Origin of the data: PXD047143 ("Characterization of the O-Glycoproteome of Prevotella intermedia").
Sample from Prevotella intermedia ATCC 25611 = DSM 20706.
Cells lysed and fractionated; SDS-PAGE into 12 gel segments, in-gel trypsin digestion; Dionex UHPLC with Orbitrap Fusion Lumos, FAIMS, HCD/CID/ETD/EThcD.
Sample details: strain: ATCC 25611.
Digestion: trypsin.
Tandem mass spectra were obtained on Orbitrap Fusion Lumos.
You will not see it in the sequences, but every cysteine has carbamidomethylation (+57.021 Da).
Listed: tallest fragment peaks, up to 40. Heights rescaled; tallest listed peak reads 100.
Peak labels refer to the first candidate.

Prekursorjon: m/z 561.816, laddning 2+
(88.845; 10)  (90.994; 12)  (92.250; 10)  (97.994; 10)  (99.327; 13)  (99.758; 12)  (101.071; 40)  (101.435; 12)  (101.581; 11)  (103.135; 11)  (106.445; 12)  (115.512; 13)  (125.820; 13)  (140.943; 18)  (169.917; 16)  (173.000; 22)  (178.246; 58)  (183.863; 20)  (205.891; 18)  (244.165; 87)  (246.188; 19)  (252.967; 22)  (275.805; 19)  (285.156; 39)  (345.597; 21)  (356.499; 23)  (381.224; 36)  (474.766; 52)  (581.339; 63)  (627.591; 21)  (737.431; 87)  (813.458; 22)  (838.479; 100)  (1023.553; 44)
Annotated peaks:
imm(Q) 101.071
y2 244.165
b3 285.156
y3 381.224
y9-H2O^2+ 474.766
y5 581.339
y7 737.431
y8 838.479
y10 1023.553
Likeliest peptide: VGQTGVTVHPK, 0.99
Formula: C49H83N15O15
Monoisotopic mass: 1121.6193 Da
Explained intensity: 56%
Bond coverage: 6 of 10
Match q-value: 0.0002
Observed mass: 1121.617 Da